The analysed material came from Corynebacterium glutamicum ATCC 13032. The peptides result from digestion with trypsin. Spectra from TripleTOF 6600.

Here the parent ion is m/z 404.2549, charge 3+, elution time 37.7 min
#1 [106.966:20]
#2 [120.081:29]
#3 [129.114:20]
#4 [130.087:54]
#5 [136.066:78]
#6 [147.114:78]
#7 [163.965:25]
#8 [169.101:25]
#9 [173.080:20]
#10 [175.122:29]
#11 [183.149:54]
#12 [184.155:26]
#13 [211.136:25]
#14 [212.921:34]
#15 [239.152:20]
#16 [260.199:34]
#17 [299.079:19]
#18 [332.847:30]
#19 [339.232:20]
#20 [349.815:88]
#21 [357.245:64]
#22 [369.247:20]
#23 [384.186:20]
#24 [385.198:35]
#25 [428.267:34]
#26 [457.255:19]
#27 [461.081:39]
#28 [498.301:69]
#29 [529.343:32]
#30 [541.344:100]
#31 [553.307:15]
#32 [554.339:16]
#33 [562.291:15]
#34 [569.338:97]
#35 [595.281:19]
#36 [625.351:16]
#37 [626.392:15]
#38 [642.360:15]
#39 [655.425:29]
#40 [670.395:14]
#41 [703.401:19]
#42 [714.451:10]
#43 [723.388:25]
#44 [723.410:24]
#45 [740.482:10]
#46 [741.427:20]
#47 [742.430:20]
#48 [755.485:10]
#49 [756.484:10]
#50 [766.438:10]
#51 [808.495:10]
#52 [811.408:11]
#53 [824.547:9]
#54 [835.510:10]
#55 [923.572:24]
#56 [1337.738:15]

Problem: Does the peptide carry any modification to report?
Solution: No, none to report.

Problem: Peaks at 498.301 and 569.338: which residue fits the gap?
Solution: Measured gap 71.037 versus residue mass 71.037: a match to alanine (A).

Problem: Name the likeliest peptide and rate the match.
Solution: IVREALTAPLK, probability 99%

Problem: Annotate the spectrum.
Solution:
147.11  y1
260.20  y2
357.25  y3
529.34  y5
498.30  b4
569.34  b5
130.09  y1-NH3
766.44  b7-NH3
541.34  a5
129.11  immonium R